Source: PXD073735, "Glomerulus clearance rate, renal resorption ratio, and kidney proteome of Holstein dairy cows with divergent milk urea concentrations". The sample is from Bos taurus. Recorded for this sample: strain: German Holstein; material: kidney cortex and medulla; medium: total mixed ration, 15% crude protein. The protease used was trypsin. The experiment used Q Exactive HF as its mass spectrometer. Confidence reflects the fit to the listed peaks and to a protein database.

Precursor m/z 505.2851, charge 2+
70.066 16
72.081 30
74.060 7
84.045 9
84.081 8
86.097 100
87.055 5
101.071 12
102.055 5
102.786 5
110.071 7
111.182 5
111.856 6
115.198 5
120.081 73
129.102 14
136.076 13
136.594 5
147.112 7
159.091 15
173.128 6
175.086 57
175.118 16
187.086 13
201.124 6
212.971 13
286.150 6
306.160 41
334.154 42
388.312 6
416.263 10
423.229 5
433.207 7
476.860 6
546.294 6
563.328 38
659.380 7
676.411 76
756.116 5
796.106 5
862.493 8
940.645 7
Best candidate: FWLFLQR (0.99)
PTMs: none
Elemental formula: C52H72N12O9
Theoretical neutral mass: 1008.5545 Da
Precursor error: +1.1 ppm
Matched intensity: 62%
Cleavages seen: 5 of 6
Matched peaks: 175.118 [y1], 416.263 [y3], 563.328 [y4], 676.411 [y5], 862.493 [y6], 334.154 [b2], 286.150 [y2-NH3], 659.380 [y5-NH3], 306.160 [a2], 84.045 [immonium Q-NH3], 86.097 [immonium L/I], 101.071 [immonium Q], 120.081 [immonium F], 159.091 [immonium W]